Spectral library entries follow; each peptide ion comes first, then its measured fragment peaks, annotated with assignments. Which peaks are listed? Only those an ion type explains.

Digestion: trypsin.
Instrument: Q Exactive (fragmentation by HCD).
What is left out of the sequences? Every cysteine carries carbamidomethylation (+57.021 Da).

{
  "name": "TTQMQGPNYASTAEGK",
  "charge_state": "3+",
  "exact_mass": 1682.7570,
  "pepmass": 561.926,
  "mz_values": [127.09, 129.10, 130.09, 136.08, 147.11, 155.08, 175.11, 185.09, 203.10, 204.13, 212.10, 260.11, 269.12, 313.15, 315.17, 331.16, 333.18, 404.22, 432.19, 462.20, 505.26, 590.26, 592.29, 645.33, 663.33, 826.39],
  "intensity_values": [13, 33, 27, 100, 10, 11, 22, 14, 18, 50, 16, 10, 18, 22, 14, 12, 13, 20, 11, 10, 19, 13, 95, 9, 52, 21],
  "ann": ["int. GP-CO", "y1-H2O", "y1-NH3", "Imm-Y", "y1", "int. GP", "a2", "b2-H2O", "b2", "y2", "int. PN", "int. QM", "int. GPN", "b3-H2O", "y3-H2O", "b3", "y3", "y4", "int. GPNY", "b4", "y5", "b5", "y6", "y7-H2O", "y7", "y8"]
}
Certainty: very high